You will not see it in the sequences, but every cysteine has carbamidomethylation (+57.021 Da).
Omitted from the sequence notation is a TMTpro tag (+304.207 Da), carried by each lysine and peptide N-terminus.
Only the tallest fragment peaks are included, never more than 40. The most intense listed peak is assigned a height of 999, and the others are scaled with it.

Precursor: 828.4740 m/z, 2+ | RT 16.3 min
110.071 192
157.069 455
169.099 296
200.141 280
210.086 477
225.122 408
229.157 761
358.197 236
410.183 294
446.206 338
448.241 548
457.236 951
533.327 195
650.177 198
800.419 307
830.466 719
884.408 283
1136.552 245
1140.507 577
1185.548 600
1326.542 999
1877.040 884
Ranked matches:
#1 EVEPALELLEPI (0.65)
#2 another sequence or form (0.35)
Observed mass: 1654.933 Da
Assignments:
229.16 y2
358.20 y3
533.33 b2
830.47 b5

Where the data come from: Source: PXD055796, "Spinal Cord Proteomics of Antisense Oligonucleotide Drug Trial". The analysed material came from Homo sapiens. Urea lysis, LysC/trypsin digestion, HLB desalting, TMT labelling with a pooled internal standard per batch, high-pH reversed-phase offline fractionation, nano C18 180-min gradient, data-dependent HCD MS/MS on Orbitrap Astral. Experimental condition: run type: fraction series; material: spinal cord tissue; extract: high-pH reversed-phase peptide fraction; fraction: 49. Protease used: trypsin. Instrument: Orbitrap Astral; fragmentation: HCD.